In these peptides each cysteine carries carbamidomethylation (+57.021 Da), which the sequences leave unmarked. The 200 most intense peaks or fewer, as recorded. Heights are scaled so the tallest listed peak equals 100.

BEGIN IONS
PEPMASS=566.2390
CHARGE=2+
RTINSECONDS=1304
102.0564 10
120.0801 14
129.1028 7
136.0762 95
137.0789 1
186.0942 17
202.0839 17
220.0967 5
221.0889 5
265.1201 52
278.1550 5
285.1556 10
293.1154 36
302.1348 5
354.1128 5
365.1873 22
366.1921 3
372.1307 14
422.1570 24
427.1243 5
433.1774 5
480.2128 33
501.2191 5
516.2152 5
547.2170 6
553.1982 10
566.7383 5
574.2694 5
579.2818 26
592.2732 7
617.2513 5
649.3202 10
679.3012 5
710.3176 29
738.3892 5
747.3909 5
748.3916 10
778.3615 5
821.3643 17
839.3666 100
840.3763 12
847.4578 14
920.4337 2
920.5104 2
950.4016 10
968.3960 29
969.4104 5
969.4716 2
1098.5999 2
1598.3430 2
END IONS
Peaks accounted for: y(2) +MK = 278.1550, y(3) +S = 365.1873, y(4) +D = 480.2128, y(5) +V = 579.2818, y(6) +M = 710.3176, y(7) +E = 839.3666, y(8) +E = 968.3960, b(2) +YE = 293.1154, b(3) +E = 422.1570, b(4) +M = 553.1982, y(1)-18 = 129.1028, y(7)-18 = 821.3643, y(8)-18 = 950.4016, a(2) = 265.1201, int(VDS) = 302.1348, int(MVDS) = 433.1774, imm. E = 102.0564, imm. Y = 136.0762, imm. Y isotope = 137.0789, y(3) isotope = 366.1921, y(7) isotope = 840.3763
Hits:
1) YEEMVDSMK (confident, 98%)
Modifications: none; Intensity explained: 73%; Backbone bonds with an ion: 7 of 8; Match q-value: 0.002; Protein match: 14-3-3 (14-3-3, E1U3Z1); Protein positions: 23-31; Protein's organism: Cicer arietinum; Stretches of unproven order: M8-K9

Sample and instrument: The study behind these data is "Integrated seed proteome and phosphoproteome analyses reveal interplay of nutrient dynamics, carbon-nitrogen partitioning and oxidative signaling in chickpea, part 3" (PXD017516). Source species: Cicer arietinum. Digestion was done with trypsin. MS used: TripleTOF 6600.